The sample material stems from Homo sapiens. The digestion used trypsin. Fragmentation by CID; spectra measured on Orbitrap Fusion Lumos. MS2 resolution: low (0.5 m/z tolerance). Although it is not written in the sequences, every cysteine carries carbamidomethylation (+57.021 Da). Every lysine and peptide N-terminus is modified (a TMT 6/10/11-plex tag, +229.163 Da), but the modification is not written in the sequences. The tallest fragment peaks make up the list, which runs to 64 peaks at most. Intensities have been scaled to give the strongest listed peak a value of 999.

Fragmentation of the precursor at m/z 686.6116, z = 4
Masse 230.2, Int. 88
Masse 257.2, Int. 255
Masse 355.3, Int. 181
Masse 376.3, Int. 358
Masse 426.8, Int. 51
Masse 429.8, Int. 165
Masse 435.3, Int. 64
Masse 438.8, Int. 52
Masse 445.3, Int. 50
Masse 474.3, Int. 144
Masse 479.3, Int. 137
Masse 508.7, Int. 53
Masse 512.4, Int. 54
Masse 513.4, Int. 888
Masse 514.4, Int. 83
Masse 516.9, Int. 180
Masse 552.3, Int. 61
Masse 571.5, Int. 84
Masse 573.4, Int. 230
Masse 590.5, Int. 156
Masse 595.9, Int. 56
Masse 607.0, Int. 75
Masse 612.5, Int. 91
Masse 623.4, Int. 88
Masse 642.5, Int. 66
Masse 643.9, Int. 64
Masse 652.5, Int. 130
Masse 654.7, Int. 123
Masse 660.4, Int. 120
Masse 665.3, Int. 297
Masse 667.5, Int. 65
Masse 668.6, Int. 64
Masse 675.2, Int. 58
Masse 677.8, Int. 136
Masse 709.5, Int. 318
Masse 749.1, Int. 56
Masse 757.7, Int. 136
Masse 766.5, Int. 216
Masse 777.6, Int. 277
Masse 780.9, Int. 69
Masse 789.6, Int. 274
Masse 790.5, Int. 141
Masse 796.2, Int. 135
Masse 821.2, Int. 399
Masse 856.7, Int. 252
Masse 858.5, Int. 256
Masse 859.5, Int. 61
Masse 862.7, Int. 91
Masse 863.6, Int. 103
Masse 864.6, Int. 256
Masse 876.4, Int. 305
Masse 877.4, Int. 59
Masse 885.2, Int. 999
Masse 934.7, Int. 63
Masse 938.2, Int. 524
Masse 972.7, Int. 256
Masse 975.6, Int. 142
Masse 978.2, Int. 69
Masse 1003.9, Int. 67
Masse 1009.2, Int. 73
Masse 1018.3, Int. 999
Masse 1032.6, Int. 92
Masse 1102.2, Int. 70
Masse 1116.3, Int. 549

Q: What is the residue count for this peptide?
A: 21 residues.

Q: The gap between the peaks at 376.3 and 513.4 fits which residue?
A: For a gap of 137.1, the match is histidine (H), with residue mass 137.1.

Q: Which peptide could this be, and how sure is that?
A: EDVSESVGASGQRPVFCPVHK, probability 0.99

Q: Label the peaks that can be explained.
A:
y2++: 257.2
y4++: 355.3
y1: 376.3
y5++: 435.3
b2: 474.3
y2: 513.4
y2 iso1: 514.4
b8++: 516.9
y13+++: 571.5
b3: 573.4
y14+++: 590.5
b10++: 595.9
y8++: 607.0
y3: 612.5
y15+++: 623.4
y16+++: 652.5
b4: 660.4
y4: 709.5
y10++: 749.1
b13-H2O++ or y19+++: 757.7
b13++: 766.5
y11++: 777.6
b5: 789.6
b5 iso1: 790.5
y12++: 821.2
y13++: 856.7
b6-H2O: 858.5
b6-H2O iso1: 859.5
b15++: 864.6
b6: 876.4
b6 iso1: 877.4
y14++: 885.2
y15++: 934.7
b16++: 938.2
b7: 975.6
y16++: 978.2
b17-H2O++: 1009.2
b17++: 1018.3
b8: 1032.6
b19++: 1116.3

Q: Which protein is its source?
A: E3 ubiquitin-protein ligase TRIM33 (TRIM33, Q9UPN9), residues 260 to 280.

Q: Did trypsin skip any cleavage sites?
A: No missed cleavages.

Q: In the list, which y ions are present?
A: y1, y2, y3, y4, y5, y8, y10, y11, y12, y13, y14, y15 and y16.

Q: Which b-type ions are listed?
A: b2, b3, b4, b5, b6, b7, b8, b10, b13, b15, b16, b17 and b19.